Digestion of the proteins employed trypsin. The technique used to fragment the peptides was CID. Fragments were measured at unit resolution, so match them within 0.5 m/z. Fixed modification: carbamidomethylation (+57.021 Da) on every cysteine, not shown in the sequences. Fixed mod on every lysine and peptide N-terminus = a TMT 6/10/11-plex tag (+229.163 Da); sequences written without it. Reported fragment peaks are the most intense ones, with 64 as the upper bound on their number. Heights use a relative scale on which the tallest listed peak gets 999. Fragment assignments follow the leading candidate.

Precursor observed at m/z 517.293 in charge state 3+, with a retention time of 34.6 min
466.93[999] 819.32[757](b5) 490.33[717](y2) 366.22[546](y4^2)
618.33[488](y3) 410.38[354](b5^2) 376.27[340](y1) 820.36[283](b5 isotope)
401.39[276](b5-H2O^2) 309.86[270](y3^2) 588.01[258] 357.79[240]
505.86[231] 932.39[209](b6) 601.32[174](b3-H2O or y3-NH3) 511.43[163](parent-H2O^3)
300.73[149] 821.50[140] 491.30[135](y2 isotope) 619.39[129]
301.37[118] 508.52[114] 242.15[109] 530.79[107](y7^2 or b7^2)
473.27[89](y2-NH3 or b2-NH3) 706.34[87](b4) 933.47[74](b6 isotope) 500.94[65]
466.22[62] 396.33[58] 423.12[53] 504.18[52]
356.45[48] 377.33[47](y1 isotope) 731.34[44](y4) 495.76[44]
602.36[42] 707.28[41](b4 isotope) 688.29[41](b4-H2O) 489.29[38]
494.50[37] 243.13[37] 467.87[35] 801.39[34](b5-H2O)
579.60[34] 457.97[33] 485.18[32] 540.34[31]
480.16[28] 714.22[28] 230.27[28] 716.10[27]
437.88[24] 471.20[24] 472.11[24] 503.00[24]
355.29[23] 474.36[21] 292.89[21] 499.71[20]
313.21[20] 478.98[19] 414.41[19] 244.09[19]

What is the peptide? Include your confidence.
EMESILQNK
Posterior probability: 0.99

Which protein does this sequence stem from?
Secernin-3 (SCRN3, Q0VDG4), residues 384 to 392.

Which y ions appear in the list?
y1, y2, y3 and y4.

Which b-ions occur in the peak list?
b4, b5 and b6.

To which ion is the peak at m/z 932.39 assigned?
Identity of m/z 932.39: b6 - the first 6 residues (EMESIL), charge 1+.